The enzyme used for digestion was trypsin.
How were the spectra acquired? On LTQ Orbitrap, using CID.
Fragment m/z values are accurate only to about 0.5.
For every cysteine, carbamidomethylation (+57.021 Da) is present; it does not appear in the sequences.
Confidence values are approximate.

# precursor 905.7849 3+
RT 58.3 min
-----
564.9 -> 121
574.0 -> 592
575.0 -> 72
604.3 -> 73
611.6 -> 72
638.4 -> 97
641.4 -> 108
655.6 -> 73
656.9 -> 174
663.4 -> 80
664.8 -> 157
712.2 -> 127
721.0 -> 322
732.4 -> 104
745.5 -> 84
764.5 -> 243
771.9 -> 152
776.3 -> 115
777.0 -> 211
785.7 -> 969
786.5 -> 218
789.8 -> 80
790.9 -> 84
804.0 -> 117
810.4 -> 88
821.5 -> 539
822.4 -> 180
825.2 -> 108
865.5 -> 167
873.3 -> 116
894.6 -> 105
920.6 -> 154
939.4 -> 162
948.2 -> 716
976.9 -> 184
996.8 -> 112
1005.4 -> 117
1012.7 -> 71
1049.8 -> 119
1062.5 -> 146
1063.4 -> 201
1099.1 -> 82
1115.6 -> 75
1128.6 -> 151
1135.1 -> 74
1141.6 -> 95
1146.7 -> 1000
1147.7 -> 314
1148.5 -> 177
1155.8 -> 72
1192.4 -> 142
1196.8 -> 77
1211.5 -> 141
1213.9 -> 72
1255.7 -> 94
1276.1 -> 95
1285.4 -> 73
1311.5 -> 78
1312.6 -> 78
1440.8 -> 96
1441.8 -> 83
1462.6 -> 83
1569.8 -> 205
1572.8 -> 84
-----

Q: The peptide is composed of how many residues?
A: 24 residues in total.

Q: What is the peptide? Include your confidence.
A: {"WFLNQHSVELGEEPEVGTAANLFK": 0.99}

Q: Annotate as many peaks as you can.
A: 663.4 [y6], 764.5 [y7], 821.5 [y8], 920.6 [y9], 1146.7 [y11], 574.0 [y11^2], 638.4 [y12^2], 1135.1 [y21^2], 1012.7 [b8], 1141.6 [b9], 1440.8 [b12], 721.0 [b12^2], 1569.8 [b13], 785.7 [b13^2], 948.2 [b16^2], 1062.5 [b19^2], 1211.5 [b22^2], 1285.4 [b23^2], 822.4 [y8 M+1], 1147.7 [y11 M+1], 1441.8 [b12 M+1]

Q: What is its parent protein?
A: Proteasome subunit beta (ACA1_069610, L8HG01), residues 78 to 101.

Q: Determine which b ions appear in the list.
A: b8, b9, b12, b13, b16, b19, b22 and b23.

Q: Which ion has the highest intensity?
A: m/z 1146.7 corresponds to y11, i.e. the last 11 residues (PEVGTAANLFK), charge 1+.

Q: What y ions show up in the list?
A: y6, y7, y8, y9, y11, y12 and y21.